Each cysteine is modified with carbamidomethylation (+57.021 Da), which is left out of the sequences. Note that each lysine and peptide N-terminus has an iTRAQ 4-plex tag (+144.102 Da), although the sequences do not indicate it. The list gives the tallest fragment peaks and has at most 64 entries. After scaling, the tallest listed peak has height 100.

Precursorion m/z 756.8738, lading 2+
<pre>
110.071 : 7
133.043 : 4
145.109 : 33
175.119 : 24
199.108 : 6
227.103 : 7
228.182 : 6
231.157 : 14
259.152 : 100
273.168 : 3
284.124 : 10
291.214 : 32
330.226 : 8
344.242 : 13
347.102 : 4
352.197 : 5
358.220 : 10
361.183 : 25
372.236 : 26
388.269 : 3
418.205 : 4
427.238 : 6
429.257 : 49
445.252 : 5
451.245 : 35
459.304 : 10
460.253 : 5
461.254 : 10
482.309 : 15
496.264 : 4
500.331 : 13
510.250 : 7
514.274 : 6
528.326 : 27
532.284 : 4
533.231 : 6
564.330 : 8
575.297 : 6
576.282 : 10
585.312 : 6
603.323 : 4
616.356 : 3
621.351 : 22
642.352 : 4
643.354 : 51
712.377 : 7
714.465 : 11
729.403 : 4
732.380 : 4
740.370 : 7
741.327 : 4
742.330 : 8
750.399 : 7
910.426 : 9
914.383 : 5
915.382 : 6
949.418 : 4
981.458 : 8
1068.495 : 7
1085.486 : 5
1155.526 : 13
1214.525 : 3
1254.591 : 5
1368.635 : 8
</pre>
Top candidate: NVSSACEGLCK
Estimated probability: 0.99
Modified residues: only the fixed ones | Elemental formula: C55[13C]6H105N17[15N]2O21S2 | Calculated mass: 1511.7316 Da | Precursor error: +1.0 ppm | Backbone bonds with an ion: 10 of 10 | From protein: Dynein axonemal heavy chain 3 (Dnah3, Q8BW94) | Location: 2843-2853 | Neutral mass: 1511.733 Da
Ion assignments: 133.043 = immonium C(cam), 145.109 = tag ion, 231.157 = a(1)+, 259.152 = b(1)+, 291.214 = y(1)+, 330.226 = a(2)+, 347.102 = CEG internal, 358.220 = b(2)+, 427.238 = b(3)-H2O+, 445.252 = b(3)+, 451.245 = y(2)+, 514.274 = b(4)-H2O+, 532.284 = b(4)+, 564.330 = y(3)+, 585.312 = b(5)-H2O+, 603.323 = b(5)+, 621.351 = y(4)+, 732.380 = y(5)-H2O+, 750.399 = y(5)+, 910.426 = y(6)+, 949.418 = b(8)+, 981.458 = y(7)+, 1068.495 = y(8)+, 1155.526 = y(9)+, 1254.591 = y(10)+

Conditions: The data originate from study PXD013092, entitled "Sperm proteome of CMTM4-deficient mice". This sample is of Mus musculus origin. Conditions of this sample: material: sperm; itraq mix: Cmtm4 knockout and wild type. Proteolytic enzyme: trypsin. Spectrometer: Q Exactive.